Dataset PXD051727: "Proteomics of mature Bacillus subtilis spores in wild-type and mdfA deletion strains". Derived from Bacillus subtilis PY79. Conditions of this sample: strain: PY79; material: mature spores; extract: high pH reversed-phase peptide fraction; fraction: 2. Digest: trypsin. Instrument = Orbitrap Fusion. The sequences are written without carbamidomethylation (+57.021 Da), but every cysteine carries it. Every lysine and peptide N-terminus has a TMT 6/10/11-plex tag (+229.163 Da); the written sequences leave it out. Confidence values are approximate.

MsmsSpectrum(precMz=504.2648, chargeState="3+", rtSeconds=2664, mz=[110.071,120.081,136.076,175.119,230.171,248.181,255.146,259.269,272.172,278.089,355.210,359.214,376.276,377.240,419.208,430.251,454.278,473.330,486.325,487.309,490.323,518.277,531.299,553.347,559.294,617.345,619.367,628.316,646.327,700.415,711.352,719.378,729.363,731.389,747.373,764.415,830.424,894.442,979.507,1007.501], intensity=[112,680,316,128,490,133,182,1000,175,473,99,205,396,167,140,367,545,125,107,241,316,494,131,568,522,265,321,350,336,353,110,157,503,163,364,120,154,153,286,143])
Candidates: {"EAESTFVVM[Oxidation]PR": "very high, 99%"}
Molecular formula: C63[13C]4H108N15[15N]O21S
Share of listed intensity explained: 62%
Bond coverage: 10 of 10
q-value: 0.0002
Organism: Bacillus subtilis
Measured neutral mass: 1509.773 Da
Residues whose order the peaks leave open: none
Fragment annotation: 120.08 = imm. F; 175.12 = y1; 230.17 = intact tag; 255.15 = y2-NH3; 272.17 = y2; 355.21 = y3-CH4SO; 359.21 = b1; 419.21 = y3; 430.25 = b2; 454.28 = y4-CH4SO; 518.28 = y4; 531.30 = a3; 553.35 = y5-CH4SO; 559.29 = b3; 617.35 = y5; 628.32 = b4-H2O; 646.33 = b4; 700.42 = y6-CH4SO; 719.38 = a5; 729.36 = b5-H2O; 747.37 = b5; 764.42 = y6; 894.44 = b6